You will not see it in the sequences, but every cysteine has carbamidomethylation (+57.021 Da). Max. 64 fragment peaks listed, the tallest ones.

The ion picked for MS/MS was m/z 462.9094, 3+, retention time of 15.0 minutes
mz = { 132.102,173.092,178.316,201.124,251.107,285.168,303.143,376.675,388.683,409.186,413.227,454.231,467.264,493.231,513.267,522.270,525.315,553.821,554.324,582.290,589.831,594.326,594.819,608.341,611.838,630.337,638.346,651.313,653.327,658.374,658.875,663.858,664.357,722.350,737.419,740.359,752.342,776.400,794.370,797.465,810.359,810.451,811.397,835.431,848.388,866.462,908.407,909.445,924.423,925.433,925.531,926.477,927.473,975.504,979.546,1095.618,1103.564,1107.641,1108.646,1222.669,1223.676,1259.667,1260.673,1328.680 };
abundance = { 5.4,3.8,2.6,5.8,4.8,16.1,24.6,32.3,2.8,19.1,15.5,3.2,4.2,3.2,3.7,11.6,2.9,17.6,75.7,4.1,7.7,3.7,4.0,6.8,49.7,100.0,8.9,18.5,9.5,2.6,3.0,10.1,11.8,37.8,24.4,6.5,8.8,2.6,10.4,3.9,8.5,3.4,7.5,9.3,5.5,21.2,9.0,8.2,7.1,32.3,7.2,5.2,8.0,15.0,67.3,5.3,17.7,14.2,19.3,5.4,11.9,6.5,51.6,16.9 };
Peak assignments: 285.168: c2, 409.186: z3, 413.227: c3, 522.270: z4, 554.324: c9^2, 611.838: c10^2, 630.337: z10^2, 638.346: y10^2, 651.313: z5, 722.350: z6, 737.419: c6, 866.462: c7, 975.504: z8, 979.546: c8, 1103.564: z9, 1107.641: c9, 1108.646: c9 iso1, 1222.669: c10, 1259.667: z10, 1260.673: z10+H
Top candidate: (pyro)-QRQRPAEIKDY
Reliability: 0.99
Formula: C60H95N19O19; Monoisotopic mass: 1385.7052 Da; Precursor error: +0.9 ppm; Matched intensity: 63%; Bond coverage: 9 of 10; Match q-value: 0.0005; Protein: Keratin, type I cytoskeletal 14 (KRT14, P02533); Protein positions: 152-162; Residues the ladder does not order: R4-P5

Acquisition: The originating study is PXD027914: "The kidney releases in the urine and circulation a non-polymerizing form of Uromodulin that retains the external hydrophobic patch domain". Species sampled: Homo sapiens. The digest was prepared with chymotrypsin. Tandem mass spectra were obtained by EThcD.